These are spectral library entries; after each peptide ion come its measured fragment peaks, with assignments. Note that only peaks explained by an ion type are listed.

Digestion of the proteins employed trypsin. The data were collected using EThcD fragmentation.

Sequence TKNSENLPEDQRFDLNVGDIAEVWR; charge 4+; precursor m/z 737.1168
  361.1977:208 (y2)
  448.2514:177 (c4)
  460.2663:184 (y3)
  577.2930:406 (c5)
  589.3078:386 (y4)
  644.3268:213 (z5)
  660.3456:834 (y5)
  667.6592:489 (b17^3)
  715.3538:168 (c12^2)
  725.0102:187 (b19^3)
  762.7036:999 (b20^3)
  786.3828:855 (b21^3)
  829.3966:249 (b22^3)
  837.4284:230 (z14^2)
  862.4211:415 (b23^3)
  888.4532:161 (y7)
  945.4768:341 (y8)
  1000.9816:159 (b17^2)
  1087.0105:162 (b19^2)
  1128.5586:186 (z19^2)
  1129.0621:296 (z19^2 isotope)
  1152.0630:189 (c20^2)
  1185.5811:406 (z20^2)
  1187.5804:431 (c21^2)
  1193.5919:165 (y20^2)
  1350.6389:263 (z23^2)
  1394.6769:701 (c24^2)
Estimated confidence: 0.99

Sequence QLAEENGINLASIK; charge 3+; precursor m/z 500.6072
  131.0940:132 (z1)
  147.1126:82 (y1)
  323.1999:131 (y6^2)
  330.2137:47 (c3)
  347.2290:67 (y3)
  402.2471:82 (z4)
  408.2527:54 (y8^2)
  418.2659:120 (y4)
  459.2562:228 (c4)
  465.2746:40 (y9^2)
  494.6035:599 (precursor-H2O^3)
  494.9350:853 (precursor-NH3^3)
  515.3309:239 (z5)
  531.3497:359 (y5)
  588.2983:313 (c5)
  629.3734:121 (z6)
  645.3926:999 (y6)
  702.3414:99 (c6)
  758.4777:41 (y7)
  815.4981:58 (y8)
  855.4204:69 (b8)
  872.4460:172 (c8)
  913.5217:269 (z9)
  986.4892:545 (c9)
  1042.5642:310 (z10)
  1099.5728:165 (c10)
  1170.6064:41 (c11)
  1171.6086:157 (z11)
  1242.6429:115 (z12)
  1258.6567:67 (y12)
  1355.7271:228 (z13)
  1370.7234:492 (c13)
Estimated confidence: 0.99

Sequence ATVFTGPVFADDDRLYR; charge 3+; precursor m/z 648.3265
  159.1001:134 (z1)
  173.0919:136 (b2)
  175.1188:54 (y1)
  254.1497:302 (b3-H2O)
  272.1601:87 (b3)
  419.2288:163 (b4)
  502.2663:65 (b5-H2O)
  520.2764:211 (b5)
  590.9651:330 (y15^3)
  591.3487:100 (z4)
  642.3233:539 (precursor-H2O^3)
  683.8414:117 (y11^2)
  691.3766:202 (c7)
  704.3420:50 (z12^2)
  706.3751:58 (z5)
  712.3514:666 (y12^2)
  754.3617:49 (y13-NH3^2)
  754.8652:90 (z13^2)
  762.8751:496 (y13^2)
  790.4451:259 (c8)
  821.4019:225 (z6)
  836.4097:999 (y14^2)
  877.9344:293 (z15^2)
  885.9435:515 (y15^2)
  928.4581:420 (z16^2)
  936.4302:100 (z7)
  937.5132:174 (c9)
  1007.4655:185 (z8)
  1008.5500:252 (c10)
  1023.4857:53 (y8)
  1123.5764:339 (c11)
  1154.5338:274 (z9)
  1238.6017:109 (c12)
  1253.6014:164 (z10)
  1353.6298:116 (c13)
  1509.7306:332 (c14)
  1622.8134:71 (c15)
  1784.8718:51 (c16-H)
  1785.8767:403 (c16)
Estimated confidence: 0.99